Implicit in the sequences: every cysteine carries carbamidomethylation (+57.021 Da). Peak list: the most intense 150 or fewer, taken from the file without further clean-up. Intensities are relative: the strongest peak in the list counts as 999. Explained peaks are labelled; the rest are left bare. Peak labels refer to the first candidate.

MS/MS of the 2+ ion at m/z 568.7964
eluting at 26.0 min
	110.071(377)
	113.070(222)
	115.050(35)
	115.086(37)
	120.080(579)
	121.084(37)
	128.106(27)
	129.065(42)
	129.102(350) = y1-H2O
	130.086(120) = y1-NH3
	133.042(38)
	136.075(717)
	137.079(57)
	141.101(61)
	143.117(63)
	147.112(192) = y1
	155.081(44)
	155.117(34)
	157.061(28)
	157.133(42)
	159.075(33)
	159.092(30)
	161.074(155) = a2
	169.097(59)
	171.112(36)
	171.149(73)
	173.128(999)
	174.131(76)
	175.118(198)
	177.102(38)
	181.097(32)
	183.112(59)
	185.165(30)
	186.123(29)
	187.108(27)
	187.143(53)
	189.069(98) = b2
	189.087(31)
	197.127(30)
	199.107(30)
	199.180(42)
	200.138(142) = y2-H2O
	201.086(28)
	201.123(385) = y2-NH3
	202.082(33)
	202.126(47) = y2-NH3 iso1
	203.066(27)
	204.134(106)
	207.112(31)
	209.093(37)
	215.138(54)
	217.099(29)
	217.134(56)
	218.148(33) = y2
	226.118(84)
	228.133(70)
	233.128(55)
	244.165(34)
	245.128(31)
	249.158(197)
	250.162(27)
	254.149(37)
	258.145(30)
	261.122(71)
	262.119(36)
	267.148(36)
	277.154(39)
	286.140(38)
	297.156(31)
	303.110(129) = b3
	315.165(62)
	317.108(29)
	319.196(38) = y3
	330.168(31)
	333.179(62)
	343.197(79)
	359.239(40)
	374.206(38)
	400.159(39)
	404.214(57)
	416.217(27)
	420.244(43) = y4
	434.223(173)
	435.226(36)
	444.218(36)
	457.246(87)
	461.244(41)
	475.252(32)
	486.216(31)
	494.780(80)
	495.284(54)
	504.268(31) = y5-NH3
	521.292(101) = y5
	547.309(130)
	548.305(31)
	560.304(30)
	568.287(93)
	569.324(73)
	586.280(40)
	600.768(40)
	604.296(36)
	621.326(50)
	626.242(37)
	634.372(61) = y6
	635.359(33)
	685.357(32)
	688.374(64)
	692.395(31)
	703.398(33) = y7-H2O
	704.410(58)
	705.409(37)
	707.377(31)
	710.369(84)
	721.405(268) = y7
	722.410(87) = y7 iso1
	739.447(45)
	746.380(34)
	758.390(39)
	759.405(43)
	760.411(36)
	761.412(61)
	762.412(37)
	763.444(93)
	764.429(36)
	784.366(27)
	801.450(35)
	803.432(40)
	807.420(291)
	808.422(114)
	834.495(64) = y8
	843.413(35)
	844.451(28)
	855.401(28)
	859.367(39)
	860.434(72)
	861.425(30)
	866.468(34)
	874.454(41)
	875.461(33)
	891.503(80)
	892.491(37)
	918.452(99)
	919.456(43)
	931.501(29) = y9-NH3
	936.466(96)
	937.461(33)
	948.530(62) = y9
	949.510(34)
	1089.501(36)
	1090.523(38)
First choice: GMNISITTTAK (prob. 0.90)
Modified residues: none
Chemical formula: C47H85N13O17S
Monoisotopic mass: 1135.5907 Da
Mass error: -11.0 ppm
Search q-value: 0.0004
Neutral mass: 1135.578 Da
Residues the ladder does not order: G1-M2

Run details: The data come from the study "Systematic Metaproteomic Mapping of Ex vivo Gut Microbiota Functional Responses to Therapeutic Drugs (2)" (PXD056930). The study tests how 312 therapeutic compounds affect the metaproteomes of six ex vivo cultured human gut microbiota, looking at functional redundancy and antimicrobial resistance proteins. This deposit holds two label-free runs from the drug-screen plates. Experimental condition: organism: human gut metagenome; material: feces (ex vivo cultured gut microbiota). The protease used was trypsin. Acquisition details: instrument Orbitrap Exploris 480, fragmentation HCD.